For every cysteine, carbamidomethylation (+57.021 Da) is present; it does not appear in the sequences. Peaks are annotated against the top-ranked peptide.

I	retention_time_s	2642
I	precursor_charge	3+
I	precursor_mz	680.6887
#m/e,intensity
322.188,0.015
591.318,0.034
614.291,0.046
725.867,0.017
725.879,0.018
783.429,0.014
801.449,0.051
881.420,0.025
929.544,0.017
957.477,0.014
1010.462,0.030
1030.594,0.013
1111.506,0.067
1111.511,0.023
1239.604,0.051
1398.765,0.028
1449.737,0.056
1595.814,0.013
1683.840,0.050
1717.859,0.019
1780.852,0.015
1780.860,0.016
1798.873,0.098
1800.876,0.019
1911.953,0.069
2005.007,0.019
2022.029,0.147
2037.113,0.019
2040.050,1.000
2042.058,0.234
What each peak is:
parent	2040.050
y15	1798.873
y16	1911.953
y9	1111.506
y12	1449.737
y10	1239.604
b7	801.449
y14	1683.840
y4	614.291
b5	591.318
y8	1010.462
y7	881.420
b8	929.544
y2	322.188
y15-H2O	1780.852
b7-H2O	783.429
b9	1030.594
Proposed peptide: KLDSFPLKTEN[Ammonia-loss]GIYEFR
Chance of being right: 70%

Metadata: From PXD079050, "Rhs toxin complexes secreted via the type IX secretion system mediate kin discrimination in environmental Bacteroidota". Sample source (organism): Chryseobacterium nematophagum. The sample: material: culture supernatant (secreted proteins); genotype: wild type; time: overnight culture; extract: TCA precipitation. The peptides come from proteins digested with trypsin. Instrument = timsTOF HT.